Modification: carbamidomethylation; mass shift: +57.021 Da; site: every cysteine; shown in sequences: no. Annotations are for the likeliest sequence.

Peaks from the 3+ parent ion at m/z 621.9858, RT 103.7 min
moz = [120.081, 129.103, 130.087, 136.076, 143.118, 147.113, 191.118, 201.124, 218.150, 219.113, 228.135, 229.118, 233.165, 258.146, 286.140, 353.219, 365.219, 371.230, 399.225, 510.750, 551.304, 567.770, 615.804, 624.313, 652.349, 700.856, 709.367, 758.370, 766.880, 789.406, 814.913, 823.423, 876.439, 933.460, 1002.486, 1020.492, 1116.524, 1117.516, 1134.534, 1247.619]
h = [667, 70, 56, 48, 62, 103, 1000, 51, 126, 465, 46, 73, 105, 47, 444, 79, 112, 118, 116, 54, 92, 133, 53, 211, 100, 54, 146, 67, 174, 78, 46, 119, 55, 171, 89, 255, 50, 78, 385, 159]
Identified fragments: 147.113 -> y1 +K, 218.150 -> y2 +A, 365.219 -> y3 +F, 551.304 -> y4 +W, 652.349 -> y5 +T, 789.406 -> y6 +H, 876.439 -> y7 +S, 933.460 -> y8 +G, 1020.492 -> y9 +S, 510.750 -> y9^2, 1134.534 -> y10 +N, 567.770 -> y10^2, 1247.619 -> y11 +L, 624.313 -> y11^2, 709.367 -> y13^2 +GL, 766.880 -> y14^2 +N(deam), 823.423 -> y15^2 +L, 219.113 -> b2 +AF, 129.103 -> y1-18, 130.087 -> y1-17, 201.124 -> y2-17, 1002.486 -> y9-18, 1116.524 -> y10-18, 1117.516 -> y10-17, 615.804 -> y11-17^2, 700.856 -> y13-17^2, 758.370 -> y14-17^2, 191.118 -> a2, 228.135 -> int(LN), 229.118 -> int(LN(deam)), 286.140 -> int(LN(deam)G), 399.225 -> int(LN(deam)GL), 120.081 -> immonium F
Leading candidate: AFLN(deam)GLLNSGSHTWFAK [almost certain, 99%]
Modified residues: deamidation on N4; Calculated mass: 1862.9315 Da; Error: +2.2 ppm; Explained intensity: 92%; Bond coverage: 14 of 16; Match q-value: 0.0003; Precursor neutral mass: 1862.936 Da

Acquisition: The sample derives from Moorella thermoacetica ATCC 39073. Sample details: strain: ATCC 39073. Proteolysis was carried out with trypsin. Peptides were fragmented with HCD and the spectra were recorded on Orbitrap Fusion Lumos.